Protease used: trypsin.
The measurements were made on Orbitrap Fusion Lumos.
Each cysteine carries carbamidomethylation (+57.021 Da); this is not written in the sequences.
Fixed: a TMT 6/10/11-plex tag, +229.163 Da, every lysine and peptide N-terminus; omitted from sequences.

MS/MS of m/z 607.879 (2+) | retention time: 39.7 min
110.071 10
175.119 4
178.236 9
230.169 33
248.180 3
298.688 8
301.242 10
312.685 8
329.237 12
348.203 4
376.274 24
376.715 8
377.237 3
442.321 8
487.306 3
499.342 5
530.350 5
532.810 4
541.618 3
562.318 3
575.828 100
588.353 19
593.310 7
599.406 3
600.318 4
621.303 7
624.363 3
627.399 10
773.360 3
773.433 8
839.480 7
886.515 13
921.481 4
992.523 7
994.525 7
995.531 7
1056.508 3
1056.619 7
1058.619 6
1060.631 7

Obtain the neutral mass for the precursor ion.
1213.743 Da = 2 × (m/z − 1.00728).

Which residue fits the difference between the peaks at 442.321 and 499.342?
Observed 57.021, residue mass 57.021, matched to glycine (G).

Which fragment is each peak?
y(1)+ = 376.27, y(3)+ = 588.35, y(5)+ = 773.43, y(6)+ = 886.52, b(1)+ = 329.24, b(2)+ = 442.32, b(3)+ = 499.34, b(4)+ = 627.40, b(6)+ = 839.48, a(1)+ = 301.24, a(4)+ = 599.41, intact tag = 230.17

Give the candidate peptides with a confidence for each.
VLGQPDK
Reliability: near certain

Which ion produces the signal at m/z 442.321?
Identity of m/z 442.321: b(2)+ - the first 2 residues (VL), charge 1+.

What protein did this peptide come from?
Glucose-6-phosphatase catalytic subunit 1 (G6PC1, Q19KA1), residues 348 to 354.

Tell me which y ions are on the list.
y1, y3, y5 and y6.

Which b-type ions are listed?
b1, b2, b3, b4 and b6.